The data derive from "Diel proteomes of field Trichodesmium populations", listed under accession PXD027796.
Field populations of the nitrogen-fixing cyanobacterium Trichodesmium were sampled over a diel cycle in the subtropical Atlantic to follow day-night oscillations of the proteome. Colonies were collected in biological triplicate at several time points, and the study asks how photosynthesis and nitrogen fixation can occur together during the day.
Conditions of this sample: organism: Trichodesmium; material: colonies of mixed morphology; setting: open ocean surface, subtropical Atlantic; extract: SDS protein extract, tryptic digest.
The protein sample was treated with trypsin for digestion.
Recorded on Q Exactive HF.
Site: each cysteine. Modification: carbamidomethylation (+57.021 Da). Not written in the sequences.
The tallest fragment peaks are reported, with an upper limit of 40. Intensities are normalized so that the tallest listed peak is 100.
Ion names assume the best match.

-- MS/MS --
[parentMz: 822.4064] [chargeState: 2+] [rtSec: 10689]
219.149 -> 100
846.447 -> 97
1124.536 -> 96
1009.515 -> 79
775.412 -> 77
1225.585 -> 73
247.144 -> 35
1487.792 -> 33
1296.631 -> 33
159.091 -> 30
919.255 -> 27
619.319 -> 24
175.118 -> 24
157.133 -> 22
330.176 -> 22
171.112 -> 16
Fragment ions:
m/z 175.118: y1
m/z 619.319: y5
m/z 775.412: y7
m/z 846.447: y8
m/z 1009.515: y9
m/z 1124.536: y10
m/z 1225.585: y11
m/z 1296.631: y12
m/z 247.144: b2
m/z 330.176: b3-H2O
m/z 219.149: a2
Call: VFTATDYAGVIEAMR - 0.99
Mods: none | Formula: C73H114N18O23S | Intensity explained: 84% | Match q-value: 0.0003 | Observed mass: 1642.798 Da | Order not shown by the fragments: V1-F2, G9-V10, I11-M14